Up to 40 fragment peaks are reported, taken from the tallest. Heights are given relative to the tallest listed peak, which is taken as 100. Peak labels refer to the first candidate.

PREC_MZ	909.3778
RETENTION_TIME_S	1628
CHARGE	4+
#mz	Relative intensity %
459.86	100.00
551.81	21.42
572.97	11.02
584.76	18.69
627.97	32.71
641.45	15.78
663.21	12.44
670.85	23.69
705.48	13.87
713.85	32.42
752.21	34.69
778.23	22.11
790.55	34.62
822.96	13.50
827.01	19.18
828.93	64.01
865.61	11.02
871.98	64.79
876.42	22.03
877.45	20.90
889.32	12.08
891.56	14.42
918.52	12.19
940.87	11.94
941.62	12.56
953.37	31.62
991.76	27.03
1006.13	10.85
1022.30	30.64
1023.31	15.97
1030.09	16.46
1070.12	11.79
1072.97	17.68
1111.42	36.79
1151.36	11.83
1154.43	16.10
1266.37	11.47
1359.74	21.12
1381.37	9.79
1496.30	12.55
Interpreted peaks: 663.21 = y5 | 778.23 = y6 +D | 1022.30 = y8 +DE | 1151.36 = y9 +E | 1266.37 = y10 +D | 1381.37 = y11 +D | 1496.30 = y12 +D | 918.52 = b4 | 459.86 = b4++ | 572.97 = b6++ +PE | 641.45 = b7++ +H | 705.48 = b8++ +Q | 827.01 = b10++ +NE | 876.42 = b11++ +V | 940.87 = b12++ +E | 670.85 = b13+++ +E | 1070.12 = b14++ +E | 713.85 = b14+++ | 752.21 = b15+++ +D | 790.55 = b16+++ +D | 828.93 = b17+++ +D | 871.98 = b18+++ +E | 953.37 = b20+++ +DE | 1030.09 = b22+++ +DD | 1072.97 = b23+++ +E | 1111.42 = b24+++ +D | 1154.43 = b25+++ +E | 889.32 = y7-H2O | 991.76 = y16++ or b21+++ | 1023.31 = y8 iso1
Best match: [TMT6plex]-EK[TMT6plex]SDPEHQNEVEEEDDDEDEDDEDER
Reliability: 0.99
Mods: a TMT 6/10/11-plex tag on the N-terminus and a TMT 6/10/11-plex tag on K2
Calculated mass: 3633.4876 Da
Mass error: -1.5 ppm
Share of listed intensity explained: 81%
Cleavages seen: 19 of 25
Precursor neutral mass: 3633.482 Da
Order not shown by the fragments: E1-D4, P5-E6, N9-E10, D19-E20

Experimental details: The origin of the sample is Sus scrofa domesticus. Conditions of this sample: material: lung tissue; tmt mix: control and hydrogen sulfide inhalation lung samples; fraction: fraction 4. Peptides were produced with trypsin as the protease. The instrument in this experiment was Orbitrap Fusion Lumos; ions were fragmented by CID. Fragments were measured at unit resolution, so match them within 0.5 m/z.